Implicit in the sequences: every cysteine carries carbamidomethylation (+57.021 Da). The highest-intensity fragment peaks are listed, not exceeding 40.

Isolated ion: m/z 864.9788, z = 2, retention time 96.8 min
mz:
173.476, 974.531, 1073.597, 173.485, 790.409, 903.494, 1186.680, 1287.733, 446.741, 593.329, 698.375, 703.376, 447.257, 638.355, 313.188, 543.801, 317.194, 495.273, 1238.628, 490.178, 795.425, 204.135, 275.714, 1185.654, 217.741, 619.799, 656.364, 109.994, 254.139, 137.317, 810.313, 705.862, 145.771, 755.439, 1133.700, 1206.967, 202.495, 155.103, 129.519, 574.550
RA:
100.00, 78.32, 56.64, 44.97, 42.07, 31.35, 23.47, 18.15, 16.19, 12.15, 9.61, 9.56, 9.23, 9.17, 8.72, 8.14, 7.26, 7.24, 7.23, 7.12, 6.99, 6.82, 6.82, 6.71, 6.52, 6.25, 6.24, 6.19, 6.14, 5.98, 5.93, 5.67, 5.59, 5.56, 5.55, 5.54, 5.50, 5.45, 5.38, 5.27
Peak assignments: y(3) = 317.194, y(7) = 703.376, y(8) = 790.409, y(9) = 903.494, y(10) = 974.531, y(11) = 1073.597, y(12) = 1186.680, y(13) = 1287.733, b(3) = 313.188, b(6) = 656.364, b(7) = 755.439, b(6)-H2O = 638.355
Best hit: LAQETLVAISALSDAAR (prob. 99%)
Mods: none
Chemical formula: C74H129N21O26
Calculated monoisotopic mass: 1727.9418 Da
Precursor error: +0.7 ppm
Bond coverage: 9 of 16
From protein: Lon protease (lon, Q72CE6)
Position in protein: 160-176
Order not fixed by the main ion series: L1-Q3, A11-D14, A15-R17
Looks chimeric with: IPASTVEPPPPVVAGLESEYISGVGK [z=3] - y(2) = 204.135, y(5) = 447.257, b(7) = 698.375, b(8) = 795.425, b(12) = 1185.654, y(12) = 1238.628

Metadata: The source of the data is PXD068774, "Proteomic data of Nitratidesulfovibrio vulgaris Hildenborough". Material from Nitratidesulfovibrio vulgaris str. Hildenborough was analysed. Conditions of this sample: strain: Hildenborough DSM 644; material: whole cell pellet; treatment: no sulfamethoxazole; dose: 0 µM; medium: hydrogen, acetate, sulfate; time: day 31, late stationary phase; extract: tryptic digest of crude extract. Protease used: trypsin. Peptides were fragmented with HCD and the spectra were recorded on Orbitrap Fusion.